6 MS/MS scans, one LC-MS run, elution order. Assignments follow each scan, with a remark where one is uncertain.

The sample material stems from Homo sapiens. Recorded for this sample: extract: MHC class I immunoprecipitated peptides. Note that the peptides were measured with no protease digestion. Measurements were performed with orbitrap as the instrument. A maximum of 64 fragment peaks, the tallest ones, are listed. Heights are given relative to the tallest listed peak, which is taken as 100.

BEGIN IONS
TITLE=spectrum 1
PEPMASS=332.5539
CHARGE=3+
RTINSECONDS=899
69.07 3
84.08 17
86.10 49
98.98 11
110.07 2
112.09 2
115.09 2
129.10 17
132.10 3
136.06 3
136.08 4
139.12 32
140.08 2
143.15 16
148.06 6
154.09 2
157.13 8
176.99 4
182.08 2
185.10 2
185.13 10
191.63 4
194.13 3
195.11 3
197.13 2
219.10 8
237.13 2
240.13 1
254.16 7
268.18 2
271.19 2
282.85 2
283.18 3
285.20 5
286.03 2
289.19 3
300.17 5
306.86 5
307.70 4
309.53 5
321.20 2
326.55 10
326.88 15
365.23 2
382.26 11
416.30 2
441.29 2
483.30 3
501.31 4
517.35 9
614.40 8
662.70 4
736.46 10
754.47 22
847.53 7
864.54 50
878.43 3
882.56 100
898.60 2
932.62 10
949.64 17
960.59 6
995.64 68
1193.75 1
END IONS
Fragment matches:
| m/z | ion |
|---|---|
| 132.10 | y1 |
| 416.30 | y3 |
| 517.35 | y4 |
| 614.40 | y5 |
| 307.70 | y5++ |
| 898.60 | y7 |
| 254.16 | b2 |
| 382.26 | b3 |
| 191.63 | b3++ |
| 736.46 | b6 |
| 441.29 | y7-NH3++ |
| 237.13 | b2-NH3 |
| 365.23 | b3-NH3 |
| 847.53 | b7-NH3 |
| 326.55 | precursor-H2O+++ |
| 326.88 | precursor-NH3+++ |
| 995.64 | precursor |
| 483.30 | int. RKPT |
| 84.08 | imm K-NH3 |
| 86.10 | imm L/I |
| 112.09 | imm R-NH3 |
Candidates:
1. PRKPTRKI (confidence 0.98)
Chemical formula: C44H82N16O10; Error: -0.1 ppm

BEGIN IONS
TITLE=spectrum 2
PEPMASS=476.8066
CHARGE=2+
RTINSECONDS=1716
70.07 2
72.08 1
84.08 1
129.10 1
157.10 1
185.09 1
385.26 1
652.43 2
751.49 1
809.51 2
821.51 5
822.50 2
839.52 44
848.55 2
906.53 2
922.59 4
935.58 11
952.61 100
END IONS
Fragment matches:
| m/z | ion |
|---|---|
| 385.26 | y3 |
| 185.09 | b2 |
| 821.51 | b7 |
| 652.43 | y5-NH3 |
| 751.49 | y6-NH3 |
| 848.55 | y7-NH3 |
| 157.10 | a2 |
| 952.61 | precursor |
| 70.07 | imm P |
| 72.08 | imm V |
| 84.08 | imm K-NH3 |
Candidates:
1. SPVKRPRL (confidence 0.85)
2. other (confidence 0.15)
Chemical formula: C42H77N15O10; Error: +0.9 ppm

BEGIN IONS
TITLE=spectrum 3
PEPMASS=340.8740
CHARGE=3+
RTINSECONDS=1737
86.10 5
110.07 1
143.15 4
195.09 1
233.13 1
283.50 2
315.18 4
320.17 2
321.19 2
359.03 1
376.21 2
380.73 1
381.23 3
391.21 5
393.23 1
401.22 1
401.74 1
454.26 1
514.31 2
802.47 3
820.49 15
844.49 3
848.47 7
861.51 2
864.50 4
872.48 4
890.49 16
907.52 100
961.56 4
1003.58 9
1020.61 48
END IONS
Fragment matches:
| m/z | ion |
|---|---|
| 864.50 | y7 |
| 320.17 | b2 |
| 391.21 | b3 |
| 802.47 | b6 |
| 401.74 | b6++ |
| 514.31 | y4-NH3 |
| 315.18 | b5-NH3++ |
| 393.23 | b6-NH3++ |
| 872.48 | b7-NH3 |
| 1020.61 | precursor |
| 86.10 | imm L/I |
Candidates:
1. RYAVRRSL (confidence 0.90)
Chemical formula: C44H77N17O11; Error: +1.3 ppm

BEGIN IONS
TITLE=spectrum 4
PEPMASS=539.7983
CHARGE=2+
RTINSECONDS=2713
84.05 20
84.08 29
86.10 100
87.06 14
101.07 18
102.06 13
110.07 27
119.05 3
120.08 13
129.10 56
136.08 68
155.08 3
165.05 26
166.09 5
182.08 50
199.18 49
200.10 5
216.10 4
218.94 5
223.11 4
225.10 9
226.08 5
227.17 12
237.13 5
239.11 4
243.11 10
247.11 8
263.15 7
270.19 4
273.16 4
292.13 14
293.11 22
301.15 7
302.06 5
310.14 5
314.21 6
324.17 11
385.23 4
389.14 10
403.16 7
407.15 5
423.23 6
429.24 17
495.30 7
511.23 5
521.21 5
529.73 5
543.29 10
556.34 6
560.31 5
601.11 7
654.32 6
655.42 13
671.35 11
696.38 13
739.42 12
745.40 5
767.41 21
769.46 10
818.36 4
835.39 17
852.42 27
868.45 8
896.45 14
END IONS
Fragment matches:
| m/z | ion |
|---|---|
| 182.08 | y1 |
| 310.14 | y2 |
| 852.42 | y8 |
| 227.17 | b2 |
| 556.34 | b6 |
| 655.42 | b7 |
| 769.46 | b8 |
| 385.23 | b8++ |
| 292.13 | y2-H2O |
| 293.11 | y2-NH3 |
| 407.15 | y3-NH3 |
| 835.39 | y8-NH3 |
| 199.18 | a2 |
| 243.11 | int. NQ |
| 273.16 | int. KSG |
| 301.15 | int. SGGV |
| 84.05 | imm Q-NH3 |
| 84.08 | imm K-NH3 |
| 86.10 | imm L/I |
| 87.06 | imm N |
| 101.07 | imm Q |
| 136.08 | imm Y |
Candidates:
1. LLKSGGVNQY (confidence 0.90)
Chemical formula: C48H79N13O15; Error: +0.2 ppm

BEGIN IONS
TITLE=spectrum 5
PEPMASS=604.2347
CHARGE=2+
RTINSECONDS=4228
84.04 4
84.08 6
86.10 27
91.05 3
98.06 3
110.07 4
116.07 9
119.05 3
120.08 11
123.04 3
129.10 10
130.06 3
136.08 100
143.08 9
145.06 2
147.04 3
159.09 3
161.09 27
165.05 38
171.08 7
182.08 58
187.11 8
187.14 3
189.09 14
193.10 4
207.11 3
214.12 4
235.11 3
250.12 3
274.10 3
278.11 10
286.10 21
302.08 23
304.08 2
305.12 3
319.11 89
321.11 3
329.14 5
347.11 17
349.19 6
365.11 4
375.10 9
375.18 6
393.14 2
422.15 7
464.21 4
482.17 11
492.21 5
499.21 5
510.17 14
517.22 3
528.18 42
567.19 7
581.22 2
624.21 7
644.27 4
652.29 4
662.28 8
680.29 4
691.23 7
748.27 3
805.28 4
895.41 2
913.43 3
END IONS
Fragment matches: none
Candidates: unidentified

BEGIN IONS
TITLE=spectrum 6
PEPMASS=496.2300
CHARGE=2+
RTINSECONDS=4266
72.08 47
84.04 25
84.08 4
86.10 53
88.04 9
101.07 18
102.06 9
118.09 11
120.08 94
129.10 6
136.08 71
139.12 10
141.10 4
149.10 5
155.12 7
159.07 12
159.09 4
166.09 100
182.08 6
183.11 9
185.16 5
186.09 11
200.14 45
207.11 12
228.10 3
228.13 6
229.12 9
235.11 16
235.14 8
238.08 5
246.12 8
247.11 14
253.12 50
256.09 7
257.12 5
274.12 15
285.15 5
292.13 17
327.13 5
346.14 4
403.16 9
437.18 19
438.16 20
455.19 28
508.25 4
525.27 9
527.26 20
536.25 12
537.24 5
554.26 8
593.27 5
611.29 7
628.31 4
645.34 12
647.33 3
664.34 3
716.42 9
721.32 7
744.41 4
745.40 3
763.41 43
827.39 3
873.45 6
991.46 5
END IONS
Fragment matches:
| m/z | ion |
|---|---|
| 166.09 | y1 |
| 253.12 | y2 |
| 292.13 | b2 |
| 455.19 | b3 |
| 554.26 | b4 |
| 611.29 | b5 |
| 235.11 | y2-H2O |
| 274.12 | b2-H2O |
| 437.18 | b3-H2O |
| 438.16 | b3-NH3 |
| 536.25 | b4-H2O |
| 537.24 | b4-NH3 |
| 593.27 | b5-H2O |
| 721.32 | b6-H2O |
| 101.07 | a1 |
| 186.09 | int. GQ |
| 285.15 | int. VGQ |
| 327.13 | int. YY |
| 72.08 | imm V |
| 84.04 | imm Q-NH3 |
| 120.08 | imm F |
| 136.08 | imm Y |
Candidates:
1. QYYVGQSF (confidence 0.95)
Chemical formula: C47H62N10O14; Error: +0.8 ppm